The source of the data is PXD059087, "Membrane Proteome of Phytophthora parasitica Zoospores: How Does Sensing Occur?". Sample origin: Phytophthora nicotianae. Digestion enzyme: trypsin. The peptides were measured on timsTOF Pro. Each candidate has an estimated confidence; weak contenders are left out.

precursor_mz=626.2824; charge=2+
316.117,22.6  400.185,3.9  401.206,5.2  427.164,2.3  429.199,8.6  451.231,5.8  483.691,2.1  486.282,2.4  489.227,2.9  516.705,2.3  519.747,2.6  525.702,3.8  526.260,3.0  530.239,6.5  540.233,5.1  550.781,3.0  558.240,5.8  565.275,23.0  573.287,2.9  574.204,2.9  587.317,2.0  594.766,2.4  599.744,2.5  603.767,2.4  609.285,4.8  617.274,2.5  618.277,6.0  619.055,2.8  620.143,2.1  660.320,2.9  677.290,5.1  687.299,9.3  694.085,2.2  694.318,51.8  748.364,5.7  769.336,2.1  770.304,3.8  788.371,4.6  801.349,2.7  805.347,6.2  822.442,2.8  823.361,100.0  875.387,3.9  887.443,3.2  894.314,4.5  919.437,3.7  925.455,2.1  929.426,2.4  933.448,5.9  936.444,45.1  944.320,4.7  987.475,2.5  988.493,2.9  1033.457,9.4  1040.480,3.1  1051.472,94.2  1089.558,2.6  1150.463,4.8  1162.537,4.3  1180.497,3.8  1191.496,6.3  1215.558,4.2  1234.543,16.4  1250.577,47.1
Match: AEDLEENFER (prob. 99%)
Precursor error: +7.0 ppm
Observed mass: 1250.550 Da
Residues whose order the peaks leave open: A1-E2, F8-R10
Marked peaks:
ion	m/z
y6	823.361
y8	1051.472
y5	694.318
y7	936.444
y4	565.275
b3	316.117
y8-H2O	1033.457
b4	429.199
y6-H2O	805.347
y3	451.231
b5	558.240
a4	401.206
y5-NH3	677.290
b5-H2O	540.233
precursor-H2O++	617.274